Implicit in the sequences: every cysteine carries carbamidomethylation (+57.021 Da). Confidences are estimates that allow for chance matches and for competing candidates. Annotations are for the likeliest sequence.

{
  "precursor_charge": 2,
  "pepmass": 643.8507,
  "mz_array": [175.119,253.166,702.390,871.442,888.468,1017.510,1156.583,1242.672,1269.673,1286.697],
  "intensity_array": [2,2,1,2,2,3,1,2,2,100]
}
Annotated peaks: {"y(1)": 175.12, "b(2)-NH3": 253.17, "y(7)": 702.39, "b(7)": 871.44, "y(8)": 888.47, "y(9)": 1017.51, "y(10)-NH3": 1156.58, "precursor": 1286.70}
Best match: LREWANTLAGR 0.90
Matched intensity: 96%
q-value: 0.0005
From protein: Thermosome subunit (ths, A0A2K5AQY0)
Species: Candidatus Nitrosocaldus
Residues the ladder does not order: L1-R2, A5-T7, L8-G10

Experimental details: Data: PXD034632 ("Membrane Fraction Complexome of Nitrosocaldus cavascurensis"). The sample is from Candidatus Nitrosocaldus cavascurensis. Digest: trypsin. MS used: Q Exactive HF. Fragment peaks have been charge-reduced to 1+ wherever their charge could be determined.